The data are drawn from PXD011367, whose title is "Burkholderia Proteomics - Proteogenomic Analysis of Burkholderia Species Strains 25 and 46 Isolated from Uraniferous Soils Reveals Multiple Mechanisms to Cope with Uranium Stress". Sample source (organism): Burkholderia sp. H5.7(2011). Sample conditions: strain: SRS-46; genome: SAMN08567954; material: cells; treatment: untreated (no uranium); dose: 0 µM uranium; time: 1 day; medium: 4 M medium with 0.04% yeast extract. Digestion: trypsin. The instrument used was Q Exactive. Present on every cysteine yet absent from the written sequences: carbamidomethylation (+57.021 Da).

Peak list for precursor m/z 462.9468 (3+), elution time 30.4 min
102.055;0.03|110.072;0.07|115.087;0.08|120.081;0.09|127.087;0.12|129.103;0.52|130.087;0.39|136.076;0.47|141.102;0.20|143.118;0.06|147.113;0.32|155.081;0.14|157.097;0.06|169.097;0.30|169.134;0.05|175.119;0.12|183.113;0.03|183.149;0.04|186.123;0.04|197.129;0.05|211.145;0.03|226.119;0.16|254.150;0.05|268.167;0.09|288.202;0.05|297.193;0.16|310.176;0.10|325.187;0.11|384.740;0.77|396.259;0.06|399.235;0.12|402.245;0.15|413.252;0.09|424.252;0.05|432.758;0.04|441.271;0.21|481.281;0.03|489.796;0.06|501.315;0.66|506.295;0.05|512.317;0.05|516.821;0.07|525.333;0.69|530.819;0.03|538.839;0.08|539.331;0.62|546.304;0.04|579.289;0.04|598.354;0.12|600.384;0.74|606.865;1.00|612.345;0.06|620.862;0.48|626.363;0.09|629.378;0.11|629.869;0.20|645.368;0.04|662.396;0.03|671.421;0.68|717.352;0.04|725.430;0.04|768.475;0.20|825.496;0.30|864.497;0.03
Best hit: RLELNVRPVYK [tentative, 50%] or RIELNVRPVYK [tentative, 50%]
Leucine and isoleucine cannot be told apart here.
Ion assignments, assuming the first: 102.055 = immonium E | 127.087 = b2-17^2+ | 129.103 = y1-18 | 130.087 = y1-17 | 136.076 = immonium Y | 147.113 = y1 | 310.176 = y2 | 399.235 = b3 | 432.758 = b7-17^2+ | 441.271 = b7^2+ | 481.281 = b8-17^2+ | 489.796 = b8^2+ | 506.295 = y4 | 512.317 = b4 | 530.819 = b9-17^2+ | 539.331 = b9^2+ | 606.865 = y10-18^2+ | 612.345 = b10-17^2+ | 620.862 = b10^2+ | 626.363 = b5 | 645.368 = y5-17 | 662.396 = y5 | 725.430 = b6 | 864.497 = b7-17
Probable co-eluting peptide: VGPAVVNIR, 2+, precursor 462.79. Ions: 157.097 = b2 | 175.119 = y1 | 254.150 = b3 | 288.202 = y2 | 325.187 = b4 | 402.245 = y3 | 501.315 = y4 | 600.384 = y5 | 671.421 = y6 | 768.475 = y7 | 825.496 = y8